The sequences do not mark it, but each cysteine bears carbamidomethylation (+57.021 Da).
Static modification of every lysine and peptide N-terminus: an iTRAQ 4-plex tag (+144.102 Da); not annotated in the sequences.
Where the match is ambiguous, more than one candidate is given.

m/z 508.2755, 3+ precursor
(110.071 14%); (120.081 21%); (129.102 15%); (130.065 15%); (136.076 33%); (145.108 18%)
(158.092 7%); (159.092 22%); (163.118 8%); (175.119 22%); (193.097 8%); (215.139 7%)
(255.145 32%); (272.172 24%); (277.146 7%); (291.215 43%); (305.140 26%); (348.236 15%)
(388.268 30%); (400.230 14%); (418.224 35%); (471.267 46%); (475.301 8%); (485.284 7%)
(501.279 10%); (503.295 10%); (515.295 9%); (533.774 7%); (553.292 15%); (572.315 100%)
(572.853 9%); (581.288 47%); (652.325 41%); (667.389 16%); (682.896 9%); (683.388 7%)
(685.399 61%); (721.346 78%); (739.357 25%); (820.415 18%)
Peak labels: {"572.315": "y5", "721.346": "b5-H2O", "685.399": "y6", "581.288": "b3", "471.267": "y4", "652.325": "b4", "418.224": "b2", "136.076": "immonium Y", "255.145": "y2-NH3", "305.140": "b1", "739.357": "b5", "272.172": "y2", "175.119": "y1", "145.108": "tag ion", "820.415": "b6-H2O", "667.389": "y6-H2O", "553.292": "a3", "400.230": "y3", "158.092": "y1-NH3", "215.139": "internal-LT", "277.146": "a1"}
Match: CLYASVLTAQPR
Confidence in the match: 99%
Elemental formula: C64[13C]3H111N18[15N]O19S
Monoisotopic mass: 1521.8095 Da
Mass error: -3.2 ppm
Explained intensity: 72%
Protein match: Elongation factor 2 (Eef2, P58252)
Residues: 728-739
Taxon: Mus musculus
Measured neutral mass: 1521.805 Da

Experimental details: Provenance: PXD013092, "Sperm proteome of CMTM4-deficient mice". Sample origin: Mus musculus. Conditions of this sample: material: sperm; itraq mix: Cmtm4 knockout and wild type. Digestion enzyme: trypsin. Instrument of acquisition: Q Exactive.